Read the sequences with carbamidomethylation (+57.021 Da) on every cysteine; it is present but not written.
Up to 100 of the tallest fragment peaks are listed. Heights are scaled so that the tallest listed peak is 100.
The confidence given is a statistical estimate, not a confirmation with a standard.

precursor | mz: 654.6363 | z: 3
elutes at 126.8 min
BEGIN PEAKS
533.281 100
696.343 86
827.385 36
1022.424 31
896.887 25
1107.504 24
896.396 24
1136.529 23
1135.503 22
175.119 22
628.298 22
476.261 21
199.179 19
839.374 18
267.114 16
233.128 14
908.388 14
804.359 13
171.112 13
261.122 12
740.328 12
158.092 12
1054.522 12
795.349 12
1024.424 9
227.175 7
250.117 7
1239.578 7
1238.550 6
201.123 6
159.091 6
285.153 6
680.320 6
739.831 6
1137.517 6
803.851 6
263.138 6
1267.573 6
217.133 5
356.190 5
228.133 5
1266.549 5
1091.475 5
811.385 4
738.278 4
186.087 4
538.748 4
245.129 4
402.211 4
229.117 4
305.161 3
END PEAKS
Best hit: GLNAQWTDGGLMYGGPFR with a sodium ion in place of a proton (+21.982 Da); the site is not settled (90%)
Annotated peaks:
y1 +R 175.119
y4 +GPF 476.261
y5 +G 533.281
y6 +Y 696.343
y7 +M 827.385
y10 +GGL 1054.522
y13(2+) +WTD[Cation:Na] 739.831
y14(2+) +Q 803.851
y15(2+) +A 839.374
y16(2+) +N 896.396
b2 +GL 171.112
b3 +N 285.153
b4 +A 356.190
b8 908.388
b10 +GG 1022.424
b11 +L 1135.503
b12 +M 1266.549
y1-NH3 158.092
y2-NH3 305.161
y3-NH3 402.211
y14-NH3(2+) 795.349
a12 1238.550
internal-NA 186.087
internal-LN 228.133
internal-LM 245.129
imm. W 159.091

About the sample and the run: The proteins underwent trypsin digestion. Instrument: Q Exactive.